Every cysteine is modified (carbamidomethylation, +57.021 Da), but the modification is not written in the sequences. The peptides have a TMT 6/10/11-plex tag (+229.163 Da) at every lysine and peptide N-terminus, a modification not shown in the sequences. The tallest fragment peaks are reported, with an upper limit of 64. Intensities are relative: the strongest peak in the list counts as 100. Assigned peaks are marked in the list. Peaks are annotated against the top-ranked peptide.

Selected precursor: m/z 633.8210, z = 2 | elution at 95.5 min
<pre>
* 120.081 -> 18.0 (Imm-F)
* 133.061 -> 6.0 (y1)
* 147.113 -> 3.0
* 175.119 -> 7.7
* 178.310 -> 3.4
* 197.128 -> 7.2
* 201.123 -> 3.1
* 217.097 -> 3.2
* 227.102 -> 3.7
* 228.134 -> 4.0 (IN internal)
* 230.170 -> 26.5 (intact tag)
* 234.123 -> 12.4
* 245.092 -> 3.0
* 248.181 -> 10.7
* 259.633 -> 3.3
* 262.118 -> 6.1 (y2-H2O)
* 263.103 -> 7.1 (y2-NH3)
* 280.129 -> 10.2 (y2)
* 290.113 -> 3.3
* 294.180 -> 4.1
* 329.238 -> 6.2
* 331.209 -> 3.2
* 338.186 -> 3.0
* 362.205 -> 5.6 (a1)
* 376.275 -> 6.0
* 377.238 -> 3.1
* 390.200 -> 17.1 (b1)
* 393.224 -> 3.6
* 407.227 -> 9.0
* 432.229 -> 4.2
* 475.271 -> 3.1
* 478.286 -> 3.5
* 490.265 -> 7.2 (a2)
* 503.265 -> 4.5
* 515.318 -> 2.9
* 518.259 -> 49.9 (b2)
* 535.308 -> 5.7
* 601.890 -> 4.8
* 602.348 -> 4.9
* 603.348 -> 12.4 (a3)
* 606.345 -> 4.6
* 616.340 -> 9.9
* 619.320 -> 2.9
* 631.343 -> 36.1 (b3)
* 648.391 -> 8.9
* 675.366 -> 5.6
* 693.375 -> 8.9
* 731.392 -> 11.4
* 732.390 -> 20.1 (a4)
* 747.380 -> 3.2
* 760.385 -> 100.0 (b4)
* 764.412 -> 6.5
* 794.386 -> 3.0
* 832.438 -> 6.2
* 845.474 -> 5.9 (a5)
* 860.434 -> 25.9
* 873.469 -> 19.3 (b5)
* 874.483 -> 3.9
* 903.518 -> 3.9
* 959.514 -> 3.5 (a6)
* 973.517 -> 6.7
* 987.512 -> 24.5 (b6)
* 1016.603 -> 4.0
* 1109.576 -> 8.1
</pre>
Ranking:
* CQLEINFN, probability 99%
PTMs: only the fixed ones; Calculated mass: 1265.6277 Da; Share of listed intensity explained: 59%; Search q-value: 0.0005; Neutral mass: 1265.627 Da; Peptide ends: one end was not made by the enzyme; Residues whose order the peaks leave open: none

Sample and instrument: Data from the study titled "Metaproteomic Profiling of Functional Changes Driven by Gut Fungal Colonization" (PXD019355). The biological source of the sample is Mus musculus. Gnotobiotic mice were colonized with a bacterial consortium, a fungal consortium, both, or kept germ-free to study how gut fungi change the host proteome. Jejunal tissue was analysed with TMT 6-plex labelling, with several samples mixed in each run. The sample: material: jejunal tissue. Digest: trypsin. Data were collected with HCD fragmentation on Orbitrap Fusion Lumos.